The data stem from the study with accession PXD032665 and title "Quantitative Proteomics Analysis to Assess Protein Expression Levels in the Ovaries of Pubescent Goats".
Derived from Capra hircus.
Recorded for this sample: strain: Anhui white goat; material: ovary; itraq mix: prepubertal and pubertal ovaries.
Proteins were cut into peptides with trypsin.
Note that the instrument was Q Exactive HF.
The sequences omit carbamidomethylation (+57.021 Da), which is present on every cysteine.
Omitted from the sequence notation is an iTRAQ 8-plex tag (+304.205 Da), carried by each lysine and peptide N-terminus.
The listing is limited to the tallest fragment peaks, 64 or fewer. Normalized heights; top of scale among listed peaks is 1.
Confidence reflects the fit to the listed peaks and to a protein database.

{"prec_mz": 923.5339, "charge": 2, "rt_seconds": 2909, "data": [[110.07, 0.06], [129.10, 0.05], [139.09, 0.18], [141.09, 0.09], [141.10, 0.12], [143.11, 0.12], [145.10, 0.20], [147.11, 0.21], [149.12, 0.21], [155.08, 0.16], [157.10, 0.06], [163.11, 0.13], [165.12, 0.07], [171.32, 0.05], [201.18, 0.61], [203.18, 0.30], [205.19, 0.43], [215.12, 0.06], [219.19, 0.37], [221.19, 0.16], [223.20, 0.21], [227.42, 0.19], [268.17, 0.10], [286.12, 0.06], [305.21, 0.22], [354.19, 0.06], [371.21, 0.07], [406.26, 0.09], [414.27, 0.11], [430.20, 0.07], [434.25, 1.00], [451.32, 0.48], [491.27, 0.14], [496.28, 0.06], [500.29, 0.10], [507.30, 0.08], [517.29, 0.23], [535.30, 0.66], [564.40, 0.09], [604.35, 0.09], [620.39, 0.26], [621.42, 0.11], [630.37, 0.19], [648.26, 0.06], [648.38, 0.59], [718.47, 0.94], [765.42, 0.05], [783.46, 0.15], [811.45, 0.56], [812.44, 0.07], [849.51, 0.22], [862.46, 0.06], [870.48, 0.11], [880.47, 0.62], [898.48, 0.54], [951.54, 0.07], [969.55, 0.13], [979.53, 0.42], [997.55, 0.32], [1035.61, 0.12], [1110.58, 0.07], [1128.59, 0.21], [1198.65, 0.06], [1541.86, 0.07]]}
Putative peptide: ETLYSVMPGLK, secure, 99%
Mods: only the fixed ones; Formula: C70[13C]14H140N18[15N]2O23S; Calculated mass: 1845.0531 Da; Intensity explained: 62%; Bond coverage: 10 of 10; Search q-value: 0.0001; Order taken from the database: none
Labelled peaks: 155.08 int PG, 305.21 whole tag, 406.26 a1, 434.25 b1, 451.32 y1, 507.30 a2, 517.29 b2-H2O, 535.30 b2, 564.40 y2, 620.39 a3, 621.42 y3, 630.37 b3-H2O, 648.38 b3, 718.47 y4, 811.45 b4, 849.51 y5, 870.48 a5, 880.47 b5-H2O, 898.48 b5, 969.55 a6, 979.53 b6-H2O, 997.55 b6, 1035.61 y7, 1110.58 b7-H2O, 1128.59 b7, 1198.65 y8